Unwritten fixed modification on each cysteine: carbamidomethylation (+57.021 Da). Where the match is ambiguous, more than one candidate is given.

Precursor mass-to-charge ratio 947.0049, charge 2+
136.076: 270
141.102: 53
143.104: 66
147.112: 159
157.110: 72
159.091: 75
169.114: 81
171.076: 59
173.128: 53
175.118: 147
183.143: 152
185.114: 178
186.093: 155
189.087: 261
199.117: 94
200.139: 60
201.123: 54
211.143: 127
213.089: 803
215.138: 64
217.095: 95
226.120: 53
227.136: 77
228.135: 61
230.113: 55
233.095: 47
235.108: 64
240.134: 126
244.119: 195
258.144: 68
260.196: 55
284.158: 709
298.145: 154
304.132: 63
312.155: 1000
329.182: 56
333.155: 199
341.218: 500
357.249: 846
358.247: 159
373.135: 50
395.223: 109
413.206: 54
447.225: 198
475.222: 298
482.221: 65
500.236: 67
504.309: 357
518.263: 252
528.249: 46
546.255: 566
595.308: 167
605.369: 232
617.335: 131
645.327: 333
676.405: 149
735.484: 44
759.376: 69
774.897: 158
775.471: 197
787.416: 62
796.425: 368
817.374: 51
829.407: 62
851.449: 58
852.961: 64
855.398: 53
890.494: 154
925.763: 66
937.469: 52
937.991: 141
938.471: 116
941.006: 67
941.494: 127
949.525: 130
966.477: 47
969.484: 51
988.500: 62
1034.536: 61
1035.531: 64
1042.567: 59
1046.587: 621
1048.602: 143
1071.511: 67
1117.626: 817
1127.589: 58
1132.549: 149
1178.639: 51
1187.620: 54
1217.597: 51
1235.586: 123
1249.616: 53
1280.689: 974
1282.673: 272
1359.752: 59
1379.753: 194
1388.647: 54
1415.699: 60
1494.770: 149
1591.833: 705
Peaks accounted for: [(147.112, "y1+ +K"), (260.196, "y2+ +L"), (357.249, "y3+ +P"), (504.309, "y4+ +F"), (605.369, "y5+ +T"), (676.405, "y6+ +A"), (775.471, "y7+ +V"), (890.494, "y8+ +D"), (1046.587, "y10+ +VG"), (1117.626, "y11+ +A"), (1280.689, "y12+ +Y"), (1379.753, "y13+ +V"), (1494.770, "y14+ +D"), (1591.833, "y15+ +P"), (796.425, "y15++"), (852.961, "y16++ +I"), (189.087, "b2+ +TS"), (1217.597, "b12+"), (787.416, "y15-H2O++"), (171.076, "b2-H2O+"), (284.158, "b3-H2O+"), (595.308, "b6-H2O+"), (829.407, "b8-H2O+"), (937.991, "precursor-H2O++"), (173.128, "internal SI-CO"), (201.123, "internal SI"), (211.143, "internal IP"), (228.135, "internal AVG"), (235.108, "internal YA"), (312.155, "internal PDV"), (413.206, "internal SIPD"), (546.255, "internal PDVYA"), (645.327, "internal PDVYAV"), (136.076, "immonium Y")]
Rank 1: TSIPDVYAVGDVATFPLK (0.99)
Mods: none | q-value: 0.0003

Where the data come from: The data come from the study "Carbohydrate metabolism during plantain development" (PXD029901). The sample was prepared from Musa AAB Group. Sample details: material: fruit pulp; extract: phenol extraction, ammonium acetate precipitation, tryptic digest. Cleaved with trypsin. Instrument = Q Exactive.